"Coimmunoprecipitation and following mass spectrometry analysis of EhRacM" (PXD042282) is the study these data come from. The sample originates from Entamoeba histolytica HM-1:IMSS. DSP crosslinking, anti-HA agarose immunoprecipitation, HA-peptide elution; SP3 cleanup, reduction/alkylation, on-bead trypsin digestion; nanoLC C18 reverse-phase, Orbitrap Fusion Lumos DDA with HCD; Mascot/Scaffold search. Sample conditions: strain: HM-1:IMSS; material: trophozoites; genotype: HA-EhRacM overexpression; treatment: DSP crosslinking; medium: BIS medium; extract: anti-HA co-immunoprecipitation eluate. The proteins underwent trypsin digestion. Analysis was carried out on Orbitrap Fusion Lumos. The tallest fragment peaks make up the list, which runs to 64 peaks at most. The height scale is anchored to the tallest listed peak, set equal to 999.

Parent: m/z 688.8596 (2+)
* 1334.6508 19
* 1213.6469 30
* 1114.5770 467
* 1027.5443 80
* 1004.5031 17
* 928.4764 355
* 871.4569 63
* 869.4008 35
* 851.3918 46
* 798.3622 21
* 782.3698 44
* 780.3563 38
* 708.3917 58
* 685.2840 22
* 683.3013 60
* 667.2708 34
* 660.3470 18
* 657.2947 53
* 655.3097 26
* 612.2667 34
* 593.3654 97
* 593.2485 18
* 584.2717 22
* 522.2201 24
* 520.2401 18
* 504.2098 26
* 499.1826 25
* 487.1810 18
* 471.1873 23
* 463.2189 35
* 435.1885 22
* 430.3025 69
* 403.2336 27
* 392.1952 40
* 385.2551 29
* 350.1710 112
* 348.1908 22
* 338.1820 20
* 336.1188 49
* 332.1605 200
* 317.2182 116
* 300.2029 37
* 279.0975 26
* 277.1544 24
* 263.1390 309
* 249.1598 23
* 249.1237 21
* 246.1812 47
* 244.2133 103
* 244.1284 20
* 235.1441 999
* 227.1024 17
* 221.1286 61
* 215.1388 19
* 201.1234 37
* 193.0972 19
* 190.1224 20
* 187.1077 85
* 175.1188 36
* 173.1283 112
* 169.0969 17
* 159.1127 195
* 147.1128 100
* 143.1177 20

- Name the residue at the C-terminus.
  Residue: lysine (K).

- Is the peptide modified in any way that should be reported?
  No, there is none to report.

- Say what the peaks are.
  y1 (147.11), y2 (246.18), y3 (317.22), y4 (430.30), y5 (593.37), y6 (708.39), y7 (871.46), y8 (928.48), y9 (1027.54), y10 (1114.58), y11 (1213.65), b2 (263.14), b3 (350.17), b3-H2O (332.16), a2 (235.14), internal-VS-CO (159.11), internal-VS-H2O (169.10), internal-VS (187.11), internal-SVG (244.13), internal-YL-CO (249.16), internal-YL (277.15), internal-YD (279.10), internal-GYD (336.12), internal-YLA (348.19), internal-VGYD (435.19), internal-DYLA (463.22), internal-GYDY (499.18)

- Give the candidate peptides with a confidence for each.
  - YVSVGYDYLAVK	99%